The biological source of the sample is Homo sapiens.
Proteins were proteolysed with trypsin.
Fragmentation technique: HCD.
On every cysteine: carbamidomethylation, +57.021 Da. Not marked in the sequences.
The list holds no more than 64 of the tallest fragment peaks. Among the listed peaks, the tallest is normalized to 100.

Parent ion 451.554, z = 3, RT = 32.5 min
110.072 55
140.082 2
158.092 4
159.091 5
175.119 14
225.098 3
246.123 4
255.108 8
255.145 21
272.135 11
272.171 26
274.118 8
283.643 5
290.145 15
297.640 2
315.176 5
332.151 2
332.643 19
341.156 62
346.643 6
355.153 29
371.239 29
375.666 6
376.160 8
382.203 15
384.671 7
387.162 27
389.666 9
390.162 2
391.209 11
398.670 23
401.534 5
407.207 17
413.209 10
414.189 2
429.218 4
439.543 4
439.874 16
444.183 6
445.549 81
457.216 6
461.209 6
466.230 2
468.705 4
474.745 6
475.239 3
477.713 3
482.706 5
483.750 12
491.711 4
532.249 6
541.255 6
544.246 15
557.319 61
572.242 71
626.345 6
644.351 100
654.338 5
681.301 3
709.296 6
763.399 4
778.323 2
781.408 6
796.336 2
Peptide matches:
* DRDGQHSWVPR (99%)
Molecular formula: C57H85N21O18 | From protein: GAS2-like protein 1 (GAS2L1, Q99501) | Taxon: Homo sapiens | Precursor neutral mass: 1351.640 Da | Residues the ladder does not order: none
Marked peaks:
110.07  imm(H)
158.09  y1-NH3
159.09  imm(W)
175.12  y1
225.10  int. HS
246.12  int. SW-CO
255.11  b2-NH3
255.15  y2-NH3
272.14  b2
272.17  y2
274.12  int. SW
346.64  b6-NH3++
355.15  b6++
371.24  y3
382.20  y6-H2O++
387.16  b3
389.67  b7-H2O++
391.21  y6++
398.67  b7++
413.21  y10+++
444.18  b4
445.55  parent-H2O+++
457.22  int. RDGQ
474.75  y8-H2O++
475.24  y8-NH3++
482.71  b8-H2O++
483.75  y8++
491.71  b8++
544.25  a5
557.32  y4
572.24  b5
626.35  y5-H2O
644.35  y5
681.30  a6
709.30  b6
763.40  y6-H2O
778.32  b7-H2O
781.41  y6
796.34  b7